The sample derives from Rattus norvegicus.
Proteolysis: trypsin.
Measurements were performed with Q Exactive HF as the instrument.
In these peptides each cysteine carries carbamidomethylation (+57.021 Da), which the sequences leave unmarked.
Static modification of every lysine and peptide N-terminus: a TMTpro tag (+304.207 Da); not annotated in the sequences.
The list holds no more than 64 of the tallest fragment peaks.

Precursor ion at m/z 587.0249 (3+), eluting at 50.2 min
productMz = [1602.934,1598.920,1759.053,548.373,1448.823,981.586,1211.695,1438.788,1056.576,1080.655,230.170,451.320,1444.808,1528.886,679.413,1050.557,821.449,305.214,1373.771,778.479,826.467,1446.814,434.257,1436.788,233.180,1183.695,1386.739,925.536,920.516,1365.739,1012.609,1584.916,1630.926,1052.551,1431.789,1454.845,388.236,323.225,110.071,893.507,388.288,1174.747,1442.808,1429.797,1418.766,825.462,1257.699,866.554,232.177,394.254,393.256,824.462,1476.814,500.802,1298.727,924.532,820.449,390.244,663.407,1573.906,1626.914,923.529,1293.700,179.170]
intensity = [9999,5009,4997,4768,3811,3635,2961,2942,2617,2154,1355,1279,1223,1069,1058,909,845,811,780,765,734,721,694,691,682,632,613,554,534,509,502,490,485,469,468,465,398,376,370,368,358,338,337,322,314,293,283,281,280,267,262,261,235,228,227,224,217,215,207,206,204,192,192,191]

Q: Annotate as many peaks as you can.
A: 451.320 y1; 548.373 y2; 679.413 y3; 778.479 y4; 893.507 y5; 663.407 y6++; 434.257 b1; 866.554 b2; 981.586 b3; 1080.655 b4; 1211.695 b5; 1183.695 a5; 1759.053 parent; 305.214 whole tag

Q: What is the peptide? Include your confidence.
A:
1) EKDVMPK (confident, 99%)

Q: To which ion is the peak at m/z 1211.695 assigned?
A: That peak, m/z 1211.695, is b5: the first 5 residues (EKDVM), charge 1+.

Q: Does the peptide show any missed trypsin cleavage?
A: 1, C-terminal to K2.

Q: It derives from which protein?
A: A-kinase anchor protein 12 (Akap12, Q5QD51), residues 1067 to 1073.